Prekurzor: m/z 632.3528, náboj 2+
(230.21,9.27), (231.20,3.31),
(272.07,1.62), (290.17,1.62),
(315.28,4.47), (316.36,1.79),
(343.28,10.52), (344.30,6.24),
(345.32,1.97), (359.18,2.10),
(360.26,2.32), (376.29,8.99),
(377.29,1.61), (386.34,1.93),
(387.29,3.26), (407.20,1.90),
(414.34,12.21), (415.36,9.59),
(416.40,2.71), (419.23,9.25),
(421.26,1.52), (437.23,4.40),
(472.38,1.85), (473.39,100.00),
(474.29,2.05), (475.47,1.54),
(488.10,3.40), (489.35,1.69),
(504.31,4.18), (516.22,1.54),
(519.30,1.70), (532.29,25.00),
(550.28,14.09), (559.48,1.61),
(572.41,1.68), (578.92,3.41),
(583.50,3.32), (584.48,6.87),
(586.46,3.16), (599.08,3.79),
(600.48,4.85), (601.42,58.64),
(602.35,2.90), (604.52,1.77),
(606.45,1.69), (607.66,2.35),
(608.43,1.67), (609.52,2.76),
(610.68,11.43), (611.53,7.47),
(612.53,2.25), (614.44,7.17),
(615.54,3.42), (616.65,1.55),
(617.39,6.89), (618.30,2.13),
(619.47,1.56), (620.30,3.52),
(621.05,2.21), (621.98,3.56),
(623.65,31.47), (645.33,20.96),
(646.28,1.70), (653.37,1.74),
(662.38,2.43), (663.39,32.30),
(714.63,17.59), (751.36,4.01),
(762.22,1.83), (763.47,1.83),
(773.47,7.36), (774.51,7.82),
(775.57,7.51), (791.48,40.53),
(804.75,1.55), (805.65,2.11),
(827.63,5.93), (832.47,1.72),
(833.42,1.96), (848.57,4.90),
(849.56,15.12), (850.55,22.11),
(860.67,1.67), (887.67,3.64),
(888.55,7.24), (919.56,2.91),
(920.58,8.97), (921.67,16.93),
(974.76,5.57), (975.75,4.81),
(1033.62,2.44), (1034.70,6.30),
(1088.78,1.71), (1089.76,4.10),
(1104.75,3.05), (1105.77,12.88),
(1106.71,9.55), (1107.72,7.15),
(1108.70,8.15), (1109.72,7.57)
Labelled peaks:
y1	376.29
y2	473.39
y3	601.42
y4	714.63
y5	827.63
y5^2	414.34
y6	974.76
b3	437.23
b4	550.28
b5	663.39
b6	791.48
b7	888.55
y3-18	583.50
y3-17	584.48
b3-18	419.23
b4-18	532.29
b5-18	645.33
b6-18	773.47
precursor-18^2	623.65
y1 isotope	377.29
y2 isotope	474.29
y3 isotope	602.35
b5-18 isotope	646.28
Peptide: EC(+57.02)FLIQPK(+229.16)
Conf.: confident, 99%
PTMs: carbamidomethylation on C2 and a TMT 6/10/11-plex tag on K8
Formula: C55[13C]4H95N12[15N]O15S
Mass error: +1.2 ppm
Explained intensity: 55%
Bonds covered: 6 of 7
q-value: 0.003
Protein: Protein CMSS1 (CMSS1, Q9BQ75)
Precursor neutral mass: 1262.691 Da
Order not fixed by the main ion series: E1-C2

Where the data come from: The material is from Homo sapiens. Experimental condition: run type: fraction series; strain: Jurkat; material: cells; health: T-cell acute lymphoblastic leukemia cell line; time: 4 hours; tmt channels: vehicle (DMSO) x3, ALV1 1 µM, ALV2 1 µM; fraction: 19. enzyme=trypsin. Setup: Orbitrap Fusion Lumos, CID. Fragment tolerance: 0.5 m/z.